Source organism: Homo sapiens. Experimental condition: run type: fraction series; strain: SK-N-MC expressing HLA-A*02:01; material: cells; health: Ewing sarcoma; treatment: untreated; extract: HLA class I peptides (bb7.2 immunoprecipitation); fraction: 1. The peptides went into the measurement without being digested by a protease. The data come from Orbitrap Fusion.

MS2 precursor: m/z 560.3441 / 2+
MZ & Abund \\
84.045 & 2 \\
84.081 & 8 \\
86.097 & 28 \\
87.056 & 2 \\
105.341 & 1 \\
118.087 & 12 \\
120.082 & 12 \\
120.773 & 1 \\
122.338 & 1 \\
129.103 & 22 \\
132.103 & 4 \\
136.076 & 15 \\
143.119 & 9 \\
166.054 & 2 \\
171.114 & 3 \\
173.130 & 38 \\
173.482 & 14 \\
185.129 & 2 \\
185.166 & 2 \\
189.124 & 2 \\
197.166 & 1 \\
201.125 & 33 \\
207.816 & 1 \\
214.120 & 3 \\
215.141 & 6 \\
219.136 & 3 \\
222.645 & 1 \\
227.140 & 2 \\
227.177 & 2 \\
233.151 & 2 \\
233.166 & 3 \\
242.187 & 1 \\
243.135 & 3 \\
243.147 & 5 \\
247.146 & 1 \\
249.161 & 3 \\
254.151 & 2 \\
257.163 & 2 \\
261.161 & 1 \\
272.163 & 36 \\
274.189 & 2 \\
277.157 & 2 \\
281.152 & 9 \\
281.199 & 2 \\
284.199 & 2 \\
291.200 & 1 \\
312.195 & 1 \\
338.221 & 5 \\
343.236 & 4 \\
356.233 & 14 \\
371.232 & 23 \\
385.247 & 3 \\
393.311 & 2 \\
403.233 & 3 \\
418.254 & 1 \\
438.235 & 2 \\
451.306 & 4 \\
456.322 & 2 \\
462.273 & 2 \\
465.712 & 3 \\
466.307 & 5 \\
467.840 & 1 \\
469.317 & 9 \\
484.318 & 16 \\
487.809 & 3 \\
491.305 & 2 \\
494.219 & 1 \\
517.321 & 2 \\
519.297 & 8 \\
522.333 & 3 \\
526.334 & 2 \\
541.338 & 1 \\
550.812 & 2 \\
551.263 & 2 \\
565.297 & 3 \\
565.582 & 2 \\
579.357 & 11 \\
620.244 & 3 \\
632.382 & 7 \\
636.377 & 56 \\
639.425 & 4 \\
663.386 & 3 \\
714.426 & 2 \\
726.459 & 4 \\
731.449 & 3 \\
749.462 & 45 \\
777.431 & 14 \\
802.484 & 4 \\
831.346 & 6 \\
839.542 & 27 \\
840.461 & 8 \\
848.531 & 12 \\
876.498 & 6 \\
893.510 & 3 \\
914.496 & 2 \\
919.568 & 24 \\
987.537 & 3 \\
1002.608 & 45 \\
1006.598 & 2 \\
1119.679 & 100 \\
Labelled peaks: 118.087 y1 +V | 281.152 y2 +Y | 522.333 y4 +KL | 579.357 y5 +G | 636.377 y6 +G | 749.462 y7 +L | 848.531 y8 +V | 919.568 y9 +A | 201.125 b2 +SL | 272.163 b3 +A | 371.232 b4 +V | 484.318 b5 +L | 541.338 b6 +G | 726.459 b8 +GK | 839.542 b9 +L | 1002.608 b10 +Y | 254.151 b3-H2O | 466.307 b5-H2O | 173.130 a2 | 343.236 a4 | 456.322 a5 | 1119.679 precursor | 143.119 internal-AV-CO | 171.114 internal-AV | 185.129 internal-LA | 242.187 internal-KL | 243.147 internal-GGK | 249.161 internal-LY-CO | 277.157 internal-LY | 284.199 internal-LAV | 356.233 internal-LGGK | 462.273 internal-GKLY | 84.081 imm K-NH3 | 86.097 imm L/I | 136.076 imm Y
Sequence: SLAVLGGKLYV [confident]
Formula: C53H90N12O14; Monoisotopic mass: 1118.6699 Da; Precursor error: +3.3 ppm; Explained intensity: 72%; Backbone bonds with an ion: 9 of 10; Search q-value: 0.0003
Another precursor seems to contribute: ELVNFIERV (2+, m/z 559.82): 243.135 b2 | 274.189 y2 | 403.233 y3 | 663.386 y5 | 777.431 y6 | 876.498 y7